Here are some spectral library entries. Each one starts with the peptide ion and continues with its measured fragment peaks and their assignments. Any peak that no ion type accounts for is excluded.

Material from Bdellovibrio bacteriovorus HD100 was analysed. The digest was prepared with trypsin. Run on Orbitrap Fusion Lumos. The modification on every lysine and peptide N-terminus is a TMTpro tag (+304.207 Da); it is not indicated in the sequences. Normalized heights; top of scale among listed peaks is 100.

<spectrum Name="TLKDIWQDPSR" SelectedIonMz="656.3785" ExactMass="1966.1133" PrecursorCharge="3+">
<mass>305.214 341.193 342.176 359.203 406.262 533.841 590.382 683.423 747.450 788.367 804.965 901.450 1448.787</mass>
<height>5 4 7 100 4 22 9 3 3 6 35 15 10</height>
<annotation>"whole tag" "y3-H2O" "y3-NH3" "y3" "b1" "b4^2" "b5^2" "b6^2" "b7^2" "y6" "b8^2" "y7" "y9"</annotation>
</spectrum>
Confidence: 99%